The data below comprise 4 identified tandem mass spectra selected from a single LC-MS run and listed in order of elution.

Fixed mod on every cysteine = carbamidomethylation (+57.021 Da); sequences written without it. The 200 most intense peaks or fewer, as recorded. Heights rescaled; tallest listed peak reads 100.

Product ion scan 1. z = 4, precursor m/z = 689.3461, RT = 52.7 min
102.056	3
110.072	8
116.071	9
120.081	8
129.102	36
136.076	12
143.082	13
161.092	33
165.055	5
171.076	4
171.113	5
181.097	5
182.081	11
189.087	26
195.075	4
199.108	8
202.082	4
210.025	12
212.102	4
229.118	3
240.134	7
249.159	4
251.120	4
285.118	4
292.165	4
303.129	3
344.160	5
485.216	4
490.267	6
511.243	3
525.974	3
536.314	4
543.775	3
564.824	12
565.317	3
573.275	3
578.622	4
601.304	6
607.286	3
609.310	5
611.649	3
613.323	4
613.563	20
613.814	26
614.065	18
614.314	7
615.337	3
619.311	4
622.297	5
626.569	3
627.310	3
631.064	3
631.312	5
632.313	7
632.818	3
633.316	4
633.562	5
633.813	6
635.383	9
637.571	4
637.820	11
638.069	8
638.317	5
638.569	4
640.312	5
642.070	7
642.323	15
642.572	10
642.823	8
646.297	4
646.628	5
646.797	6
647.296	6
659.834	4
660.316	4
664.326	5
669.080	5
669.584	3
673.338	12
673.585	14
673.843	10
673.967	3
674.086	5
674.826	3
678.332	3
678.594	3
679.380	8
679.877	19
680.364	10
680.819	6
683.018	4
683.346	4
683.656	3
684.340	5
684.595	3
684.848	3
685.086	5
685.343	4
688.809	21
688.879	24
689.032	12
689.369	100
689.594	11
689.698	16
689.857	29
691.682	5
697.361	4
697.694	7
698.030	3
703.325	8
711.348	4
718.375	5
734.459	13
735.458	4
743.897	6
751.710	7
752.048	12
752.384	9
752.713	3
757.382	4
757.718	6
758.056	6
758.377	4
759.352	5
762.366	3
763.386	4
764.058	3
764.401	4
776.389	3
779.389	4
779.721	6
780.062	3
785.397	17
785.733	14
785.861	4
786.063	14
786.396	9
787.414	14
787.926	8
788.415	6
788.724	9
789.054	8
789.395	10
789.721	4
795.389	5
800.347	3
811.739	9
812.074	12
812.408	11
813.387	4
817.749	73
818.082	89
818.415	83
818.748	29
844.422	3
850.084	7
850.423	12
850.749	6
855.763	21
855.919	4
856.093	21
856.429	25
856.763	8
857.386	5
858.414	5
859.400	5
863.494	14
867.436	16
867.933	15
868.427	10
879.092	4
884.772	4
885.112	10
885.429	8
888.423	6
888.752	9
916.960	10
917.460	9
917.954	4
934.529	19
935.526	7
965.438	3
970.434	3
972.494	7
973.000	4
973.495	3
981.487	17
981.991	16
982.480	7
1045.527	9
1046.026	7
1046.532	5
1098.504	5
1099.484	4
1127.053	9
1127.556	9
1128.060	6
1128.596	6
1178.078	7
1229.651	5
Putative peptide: TSNPTYKEVCSEKTGHAEVVRVVY with an M+1 precursor [99%]
Share of listed intensity explained: 55% | Bond coverage: 20 of 23 | Stretches of unproven order: G15-H16, R21-V23
Assigned peaks: 818.082 -> y21(3+) isotope | 818.415 -> y21(3+) 2nd isotope | 817.749 -> y21(3+) | 161.092 -> a2 | 818.748 -> y21(3+) 3rd isotope | 189.087 -> b2 | 613.814 -> y21(4+) isotope | 856.429 -> y22(3+) 2nd isotope | 856.093 -> y22(3+) isotope | 855.763 -> y22(3+) | 613.563 -> y21(4+) | 679.877 -> y12(2+) isotope | 934.529 -> y8 | 614.065 -> y21(4+) 2nd isotope | 981.487 -> y17(2+) | 785.397 -> y20(3+) | 981.991 -> y17(2+) isotope | 867.436 -> y15(2+) | 867.933 -> y15(2+) isotope | 642.323 -> y22(4+) isotope | 787.414 -> y14(2+) | 785.733 -> y20(3+) isotope | 786.063 -> y20(3+) 2nd isotope | 863.494 -> y7 | 734.459 -> y6 | 136.076 -> Y immonium | 752.048 -> y19(3+) isotope | 182.081 -> y1 | 916.960 -> y16(2+) | 642.572 -> y22(4+) 2nd isotope | 885.112 -> y23(3+) isotope | 868.427 -> y15(2+) 2nd isotope | 1127.556 -> y19(2+) isotope | 1045.527 -> y18(2+) | 1127.053 -> y19(2+) | 752.384 -> y19(3+) 2nd isotope | 635.383 -> y5 | 917.460 -> y16(2+) isotope | 786.396 -> y20(3+) 3rd isotope | 199.108 -> PT internal | 110.072 -> H immonium | 679.380 -> y12(2+) | 856.763 -> y22(3+) 3rd isotope | 642.823 -> y22(4+) 3rd isotope | 751.710 -> y19(3+) | 972.494 -> y17-H2O(2+) | 935.526 -> y8 isotope | 642.070 -> y22(4+) | 1046.026 -> y18(2+) isotope | 614.314 -> y21(4+) 3rd isotope | 697.694 -> y18(3+) isotope | 1128.596 -> y10 | 1128.060 -> y19(2+) 2nd isotope | 743.897 -> y13(2+) | 718.375 -> PTYKEV internal | 171.113 -> PT-CO internal | 1046.532 -> y18(2+) 2nd isotope | 858.414 -> y15-H2O(2+) | 1229.651 -> y11 | 181.097 -> PT-H2O internal | 578.622 -> y15(3+) | 202.082 -> SN internal | 212.102 -> NP internal | 292.165 -> YK internal | 536.314 -> y4 | 285.118 -> b3-H2O | 884.772 -> y23(3+) | 973.000 -> y17-H2O(2+) isotope | 917.954 -> y16(2+) 2nd isotope | 697.361 -> y18(3+) | 735.458 -> y6 isotope | 813.387 -> b14(2+) | 171.076 -> b2-H2O | 673.967 -> b18(3+) | 303.129 -> b3 | 615.337 -> y11(2+) | 973.495 -> y17-H2O(2+) 2nd isotope | 752.713 -> y19(3+) 3rd isotope | 684.848 -> p-H2O(4+) isotope | 698.030 -> y18(3+) 2nd isotope | 607.286 -> b16(3+) | 102.056 -> E immonium | 611.649 -> y16(3+) | 684.595 -> p-H2O(4+) | 229.118 -> EV internal

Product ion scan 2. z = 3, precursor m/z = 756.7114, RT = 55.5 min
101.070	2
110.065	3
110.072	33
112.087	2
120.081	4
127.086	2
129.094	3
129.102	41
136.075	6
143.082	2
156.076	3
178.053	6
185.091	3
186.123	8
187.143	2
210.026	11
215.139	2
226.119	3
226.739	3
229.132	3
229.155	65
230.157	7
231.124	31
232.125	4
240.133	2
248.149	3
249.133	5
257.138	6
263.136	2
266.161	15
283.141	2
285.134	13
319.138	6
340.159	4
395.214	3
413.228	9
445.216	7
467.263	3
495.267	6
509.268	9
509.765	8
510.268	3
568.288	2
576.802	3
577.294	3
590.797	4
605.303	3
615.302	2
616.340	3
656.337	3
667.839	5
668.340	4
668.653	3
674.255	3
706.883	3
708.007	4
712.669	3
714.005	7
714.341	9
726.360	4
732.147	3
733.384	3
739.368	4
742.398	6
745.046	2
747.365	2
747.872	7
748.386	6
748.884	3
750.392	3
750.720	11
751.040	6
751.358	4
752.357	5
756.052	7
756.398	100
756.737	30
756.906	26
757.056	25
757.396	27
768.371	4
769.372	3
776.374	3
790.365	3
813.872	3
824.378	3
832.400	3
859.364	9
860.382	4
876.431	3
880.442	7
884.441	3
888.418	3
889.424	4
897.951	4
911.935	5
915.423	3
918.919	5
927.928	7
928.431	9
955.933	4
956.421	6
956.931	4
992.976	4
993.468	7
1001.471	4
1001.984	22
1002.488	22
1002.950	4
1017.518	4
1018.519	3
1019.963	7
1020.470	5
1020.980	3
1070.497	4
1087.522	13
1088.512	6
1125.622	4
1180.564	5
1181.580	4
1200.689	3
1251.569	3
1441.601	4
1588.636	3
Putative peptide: KHFPEAGIHYPDSTTGDGKPL with an M+1 precursor [90%]
Share of listed intensity explained: 24% | Bond coverage: 6 of 20 | Stretches of unproven order: K1-H2, P4-H9, P11-G18, P20-L21
Assigned peaks: 229.155 -> y2 | 110.072 -> H immonium | 266.161 -> b2 | 1087.522 -> y11 | 413.228 -> b3 | 509.268 -> b9(2+) | 509.765 -> b9(2+) isotope | 230.157 -> y2 isotope | 136.075 -> Y immonium | 249.133 -> b2-NH3 | 918.919 -> b17-NH3(2+) | 590.797 -> b10(2+) | 1001.471 -> y19(2+) | 1017.518 -> b9 | 1070.497 -> y11-NH3 | 992.976 -> y19-NH3(2+) | 120.081 -> F immonium | 955.933 -> b18(2+) | 510.268 -> b9(2+) 2nd isotope | 832.400 -> b15-H2O(2+) | 605.303 -> PEAGIH internal | 248.149 -> b2-H2O | 395.214 -> b3-H2O | 1018.519 -> b9 isotope

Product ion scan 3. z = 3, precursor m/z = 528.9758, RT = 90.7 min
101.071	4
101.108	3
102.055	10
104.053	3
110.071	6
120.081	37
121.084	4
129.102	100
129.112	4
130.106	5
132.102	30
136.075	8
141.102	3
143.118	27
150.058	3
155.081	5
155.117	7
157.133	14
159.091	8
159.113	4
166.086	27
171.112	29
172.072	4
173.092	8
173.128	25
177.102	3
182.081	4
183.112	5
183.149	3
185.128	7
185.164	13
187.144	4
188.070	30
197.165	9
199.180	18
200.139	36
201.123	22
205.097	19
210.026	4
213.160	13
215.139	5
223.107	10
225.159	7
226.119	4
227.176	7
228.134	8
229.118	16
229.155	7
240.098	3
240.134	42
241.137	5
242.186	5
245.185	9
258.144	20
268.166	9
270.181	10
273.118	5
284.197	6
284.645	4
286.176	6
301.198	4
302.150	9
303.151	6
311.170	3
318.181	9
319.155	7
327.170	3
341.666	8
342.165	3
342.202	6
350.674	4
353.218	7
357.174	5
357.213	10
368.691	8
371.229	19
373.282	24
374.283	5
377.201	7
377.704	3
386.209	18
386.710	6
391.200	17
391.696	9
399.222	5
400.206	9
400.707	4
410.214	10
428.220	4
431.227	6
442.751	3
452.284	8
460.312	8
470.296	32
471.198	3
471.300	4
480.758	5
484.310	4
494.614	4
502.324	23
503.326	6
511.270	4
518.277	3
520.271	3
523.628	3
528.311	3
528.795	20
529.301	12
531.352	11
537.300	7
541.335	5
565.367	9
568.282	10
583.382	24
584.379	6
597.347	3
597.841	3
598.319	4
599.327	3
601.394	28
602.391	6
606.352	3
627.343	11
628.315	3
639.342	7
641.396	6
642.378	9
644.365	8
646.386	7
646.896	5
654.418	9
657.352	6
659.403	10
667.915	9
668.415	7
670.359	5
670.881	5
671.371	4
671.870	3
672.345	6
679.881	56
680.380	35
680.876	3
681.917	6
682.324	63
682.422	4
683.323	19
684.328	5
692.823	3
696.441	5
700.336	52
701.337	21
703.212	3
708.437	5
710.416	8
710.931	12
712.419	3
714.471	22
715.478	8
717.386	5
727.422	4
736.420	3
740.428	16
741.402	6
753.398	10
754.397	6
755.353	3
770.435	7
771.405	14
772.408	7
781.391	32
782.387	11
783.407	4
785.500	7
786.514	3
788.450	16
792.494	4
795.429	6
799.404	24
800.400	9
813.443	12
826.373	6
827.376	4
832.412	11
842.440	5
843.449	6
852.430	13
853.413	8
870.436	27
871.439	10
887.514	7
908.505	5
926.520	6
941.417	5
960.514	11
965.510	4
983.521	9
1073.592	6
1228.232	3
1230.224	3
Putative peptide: EAARTGNVALVEKLL with an M+1 precursor [99%]
Share of listed intensity explained: 35% | Bond coverage: 9 of 14 | Stretches of unproven order: E1-R4, T5-N7
Assigned peaks: 682.324 -> b7-H2O | 700.336 -> b7 | 470.296 -> LVEK internal | 781.391 -> b8-H2O | 132.102 -> y1 | 601.394 -> y5 | 870.436 -> b9 | 583.382 -> y5-H2O | 799.404 -> b8 | 373.282 -> y3 | 502.324 -> y4 | 714.471 -> y6 | 701.337 -> b7 isotope | 371.229 -> EKL internal | 683.323 -> b7-H2O isotope | 391.200 -> b8-H2O(2+) | 771.405 -> a8 | 852.430 -> b9-H2O | 871.439 -> b9 isotope | 357.213 -> VEK internal | 410.214 -> b4-H2O | 568.282 -> b6-H2O | 102.055 -> a1 | 245.185 -> y2 | 391.696 -> b8-NH3(2+) | 400.206 -> b8(2+) | 983.521 -> b10 | 715.478 -> y6 isotope | 341.666 -> b7-H2O(2+) | 173.092 -> a2 | 853.413 -> b9-NH3 | 772.408 -> a8 isotope | 227.176 -> y2-H2O | 785.500 -> y7 | 353.218 -> EKL-H2O internal | 284.197 -> VAL internal | 342.202 -> LVE internal | 503.326 -> y4 isotope | 672.345 -> a7 | 273.118 -> TGN internal | 670.359 -> b13(2+) | 684.328 -> b7-H2O 2nd isotope | 374.283 -> y3 isotope | 471.300 -> LVEK internal isotope | 484.310 -> y4-H2O | 301.198 -> y5(2+) | 187.144 -> y3(2+) | 511.270 -> b5-H2O | 428.220 -> b4 | 129.112 -> R immonium | 350.674 -> b7(2+) | 284.645 -> b6-H2O(2+) | 400.707 -> b8(2+) isotope | 965.510 -> b10-H2O | 342.165 -> b7-H2O(2+) isotope | 101.108 -> K immonium

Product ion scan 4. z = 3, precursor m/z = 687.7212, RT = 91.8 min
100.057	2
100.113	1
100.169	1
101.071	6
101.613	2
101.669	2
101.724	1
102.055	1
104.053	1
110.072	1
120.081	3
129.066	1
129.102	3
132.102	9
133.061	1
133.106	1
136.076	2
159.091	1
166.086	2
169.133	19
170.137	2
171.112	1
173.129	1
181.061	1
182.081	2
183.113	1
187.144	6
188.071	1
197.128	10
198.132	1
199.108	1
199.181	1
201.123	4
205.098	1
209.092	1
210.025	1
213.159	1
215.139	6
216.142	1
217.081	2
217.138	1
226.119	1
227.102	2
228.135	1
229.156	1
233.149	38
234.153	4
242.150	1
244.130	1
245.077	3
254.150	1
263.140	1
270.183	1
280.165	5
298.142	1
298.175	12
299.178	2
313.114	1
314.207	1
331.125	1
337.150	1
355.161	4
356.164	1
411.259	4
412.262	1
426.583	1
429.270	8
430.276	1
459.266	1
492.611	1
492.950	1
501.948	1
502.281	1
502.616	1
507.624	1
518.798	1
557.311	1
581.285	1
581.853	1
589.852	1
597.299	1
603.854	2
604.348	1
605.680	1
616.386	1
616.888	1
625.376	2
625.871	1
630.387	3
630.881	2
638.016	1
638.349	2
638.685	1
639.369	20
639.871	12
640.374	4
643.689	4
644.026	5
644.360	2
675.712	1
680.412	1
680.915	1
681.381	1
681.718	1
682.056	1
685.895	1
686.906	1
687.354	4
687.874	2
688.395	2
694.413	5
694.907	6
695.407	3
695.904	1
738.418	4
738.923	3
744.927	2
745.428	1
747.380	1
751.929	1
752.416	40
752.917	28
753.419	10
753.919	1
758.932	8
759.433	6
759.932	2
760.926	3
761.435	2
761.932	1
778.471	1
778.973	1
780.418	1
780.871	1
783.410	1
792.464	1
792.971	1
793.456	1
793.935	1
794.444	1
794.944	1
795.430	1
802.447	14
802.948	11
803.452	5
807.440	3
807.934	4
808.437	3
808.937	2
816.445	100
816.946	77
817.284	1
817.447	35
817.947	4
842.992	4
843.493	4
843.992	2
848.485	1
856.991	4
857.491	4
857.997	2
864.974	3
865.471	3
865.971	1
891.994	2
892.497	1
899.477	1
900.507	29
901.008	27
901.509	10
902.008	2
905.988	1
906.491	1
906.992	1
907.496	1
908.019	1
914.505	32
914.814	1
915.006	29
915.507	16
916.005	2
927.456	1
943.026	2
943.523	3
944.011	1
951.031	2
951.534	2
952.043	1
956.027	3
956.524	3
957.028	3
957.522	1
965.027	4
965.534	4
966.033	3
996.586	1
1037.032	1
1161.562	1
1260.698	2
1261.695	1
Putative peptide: DEPVRIAVRGLAPEQPVTL with an M+1 precursor [99%]
Share of listed intensity explained: 68% | Bond coverage: 10 of 18 | Stretches of unproven order: D1-E2, P3-R5, I6-R9, G10-L11, P13-E14
Assigned peaks: 816.445 -> b15(2+) | 816.946 -> b15(2+) isotope | 752.416 -> b14(2+) | 233.149 -> y2 | 817.447 -> b15(2+) 2nd isotope | 914.505 -> b17(2+) | 915.006 -> b17(2+) isotope | 752.917 -> b14(2+) isotope | 639.369 -> b12(2+) | 169.133 -> PV-CO internal | 915.507 -> b17(2+) 2nd isotope | 298.175 -> PVT internal | 639.871 -> b12(2+) isotope | 753.419 -> b14(2+) 2nd isotope | 197.128 -> PV internal | 132.102 -> y1 | 429.270 -> y4 | 101.071 -> Q immonium | 215.139 -> y2-H2O | 280.165 -> PVT-H2O internal | 355.161 -> PEQ internal | 411.259 -> y4-H2O | 817.947 -> b15(2+) 3rd isotope | 965.027 -> b18(2+) | 201.123 -> VT internal | 807.934 -> b15-NH3(2+) | 965.534 -> b18(2+) isotope | 234.153 -> y2 isotope | 640.374 -> b12(2+) 2nd isotope | 956.027 -> b18-H2O(2+) | 956.524 -> b18-H2O(2+) isotope | 808.437 -> b15-NH3(2+) isotope | 864.974 -> b16(2+) | 807.440 -> b15-H2O(2+) | 865.471 -> b16(2+) isotope | 957.028 -> b18-H2O(2+) 2nd isotope | 245.077 -> b2 | 966.033 -> b18(2+) 2nd isotope | 227.102 -> EP internal | 299.178 -> PVT internal isotope | 217.081 -> a2 | 1260.698 -> b12-NH3 | 603.854 -> b11(2+) | 916.005 -> b17(2+) 3rd isotope | 808.937 -> b15-NH3(2+) 2nd isotope | 170.137 -> PV-CO internal isotope | 430.276 -> y4 isotope | 681.381 -> p-H2O(3+) | 905.988 -> b17-NH3(2+) | 753.919 -> b14(2+) 3rd isotope | 681.718 -> p-H2O(3+) isotope | 518.798 -> b9(2+) | 906.491 -> b17-NH3(2+) isotope | 173.129 -> VT-CO internal | 957.522 -> b18-H2O(2+) 3rd isotope | 199.108 -> EP-CO internal | 102.055 -> E immonium | 906.992 -> b17-NH3(2+) 2nd isotope | 183.113 -> VT-H2O internal | 412.262 -> y4-H2O isotope | 198.132 -> PV internal isotope | 298.142 -> APE internal | 865.971 -> b16(2+) 2nd isotope | 171.112 -> AV internal | 597.299 -> b5 | 907.496 -> b17-NH3(2+) 3rd isotope | 133.106 -> y1 isotope | 242.150 -> GLA internal | 1261.695 -> b12-NH3 isotope | 314.207 -> y3-H2O | 682.056 -> p-H2O(3+) 2nd isotope | 356.164 -> PEQ internal isotope | 226.119 -> QP internal | 337.150 -> PEQ-H2O internal | 216.142 -> y2-H2O isotope | 209.092 -> EP-H2O internal

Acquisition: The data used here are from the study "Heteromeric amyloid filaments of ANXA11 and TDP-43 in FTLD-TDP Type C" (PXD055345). Source species: Homo sapiens. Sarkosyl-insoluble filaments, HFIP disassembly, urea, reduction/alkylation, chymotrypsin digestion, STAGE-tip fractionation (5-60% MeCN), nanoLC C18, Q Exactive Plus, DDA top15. The sample: material: prefrontal cortex, sarkosyl-insoluble filament extract; clinical group: FTLD-TDP type C; extract: sarkosyl-insoluble, chymotrypsin digest; fraction: 4. The peptides come from proteins digested with chymotrypsin. MS/MS on Q Exactive Plus, fragmentation by HCD.